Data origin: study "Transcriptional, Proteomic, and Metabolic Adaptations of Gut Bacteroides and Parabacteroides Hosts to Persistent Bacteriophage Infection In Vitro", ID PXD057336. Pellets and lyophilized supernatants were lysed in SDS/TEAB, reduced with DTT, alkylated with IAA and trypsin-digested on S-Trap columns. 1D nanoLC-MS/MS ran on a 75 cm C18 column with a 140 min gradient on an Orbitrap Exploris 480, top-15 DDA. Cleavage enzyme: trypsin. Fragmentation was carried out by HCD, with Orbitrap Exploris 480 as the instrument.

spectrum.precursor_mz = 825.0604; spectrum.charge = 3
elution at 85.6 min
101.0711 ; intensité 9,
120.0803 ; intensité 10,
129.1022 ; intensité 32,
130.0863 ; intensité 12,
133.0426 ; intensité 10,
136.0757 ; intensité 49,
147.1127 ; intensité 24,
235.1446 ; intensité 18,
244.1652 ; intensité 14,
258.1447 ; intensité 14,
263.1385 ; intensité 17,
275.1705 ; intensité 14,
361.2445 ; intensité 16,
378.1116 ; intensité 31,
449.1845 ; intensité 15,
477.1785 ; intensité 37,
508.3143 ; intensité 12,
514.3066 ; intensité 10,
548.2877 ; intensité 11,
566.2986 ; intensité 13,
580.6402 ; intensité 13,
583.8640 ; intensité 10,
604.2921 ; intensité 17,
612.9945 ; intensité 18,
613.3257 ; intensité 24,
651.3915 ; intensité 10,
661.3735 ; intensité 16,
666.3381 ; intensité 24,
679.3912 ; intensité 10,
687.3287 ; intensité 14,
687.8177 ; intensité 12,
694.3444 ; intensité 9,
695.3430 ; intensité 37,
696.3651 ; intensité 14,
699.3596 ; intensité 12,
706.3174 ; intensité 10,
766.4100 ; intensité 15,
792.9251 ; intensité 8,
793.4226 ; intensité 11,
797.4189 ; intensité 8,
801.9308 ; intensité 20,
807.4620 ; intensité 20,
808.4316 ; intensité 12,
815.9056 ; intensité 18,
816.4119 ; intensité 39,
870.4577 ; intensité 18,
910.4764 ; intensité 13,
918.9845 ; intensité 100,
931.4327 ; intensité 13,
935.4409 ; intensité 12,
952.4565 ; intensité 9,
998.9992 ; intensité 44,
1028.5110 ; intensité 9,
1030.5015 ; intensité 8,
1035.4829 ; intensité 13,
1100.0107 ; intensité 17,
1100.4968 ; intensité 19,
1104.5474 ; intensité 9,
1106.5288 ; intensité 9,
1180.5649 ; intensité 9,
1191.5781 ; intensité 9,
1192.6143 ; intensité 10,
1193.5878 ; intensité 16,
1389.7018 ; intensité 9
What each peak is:
147.1127  y1 +K
275.1705  y2 +Q
604.2921  y5 +AEE
766.4100  y13(2+)
801.9308  y14(2+) +A
870.4577  y15(2+) +H
918.9845  y16(2+) +P
998.9992  y17(2+) +C(+57.02)
699.3596  y18(3+) +V
378.1116  b3 +C(+39.99)AY
477.1785  b4 +V
935.4409  b16(2+)
1035.4829  b18(2+) +AE
1100.0107  b19(2+) +E
129.1022  y1-18
130.0863  y1-17
258.1447  y2-17
792.9251  y14-18(2+)
910.4764  y16-17(2+)
449.1845  a4
235.1446  YV-28 internal
263.1385  YV internal
101.0711  imm(Q)
120.0803  imm(F)
133.0426  imm(C(cam))
136.0757  imm(Y)
793.4226  y14-18(2+) iso1
Interpretation: C(+39.99)AYVC(+57.02)PHASIRPFVLDAEEQK
Confidence in the match: 0.70
Close rivals: none of these, 0.30